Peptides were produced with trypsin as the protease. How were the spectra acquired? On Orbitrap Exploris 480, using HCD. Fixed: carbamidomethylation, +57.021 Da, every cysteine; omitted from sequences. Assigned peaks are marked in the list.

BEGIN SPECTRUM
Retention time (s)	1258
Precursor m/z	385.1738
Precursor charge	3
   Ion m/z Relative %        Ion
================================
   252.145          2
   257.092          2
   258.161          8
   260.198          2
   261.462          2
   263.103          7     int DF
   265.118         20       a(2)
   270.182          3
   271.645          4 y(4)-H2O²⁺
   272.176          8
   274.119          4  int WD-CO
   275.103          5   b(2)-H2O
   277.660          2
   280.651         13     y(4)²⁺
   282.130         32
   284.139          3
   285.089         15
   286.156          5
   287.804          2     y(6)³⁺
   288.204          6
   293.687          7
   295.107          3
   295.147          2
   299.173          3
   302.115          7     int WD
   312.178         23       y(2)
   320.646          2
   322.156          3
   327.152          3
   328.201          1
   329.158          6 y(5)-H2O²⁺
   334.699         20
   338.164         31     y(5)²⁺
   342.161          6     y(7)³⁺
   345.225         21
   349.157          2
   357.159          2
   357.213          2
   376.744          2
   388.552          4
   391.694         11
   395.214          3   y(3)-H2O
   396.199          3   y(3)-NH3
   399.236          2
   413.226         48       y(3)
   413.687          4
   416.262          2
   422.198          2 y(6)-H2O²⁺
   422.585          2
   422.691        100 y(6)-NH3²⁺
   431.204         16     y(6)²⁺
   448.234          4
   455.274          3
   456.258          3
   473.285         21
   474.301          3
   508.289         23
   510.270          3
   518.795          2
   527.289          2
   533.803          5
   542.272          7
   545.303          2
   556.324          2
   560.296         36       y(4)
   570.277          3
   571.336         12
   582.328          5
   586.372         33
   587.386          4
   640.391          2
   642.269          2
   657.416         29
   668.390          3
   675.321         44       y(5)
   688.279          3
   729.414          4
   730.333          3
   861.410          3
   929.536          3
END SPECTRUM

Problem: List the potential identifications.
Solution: EYWDFTHR, probability 99%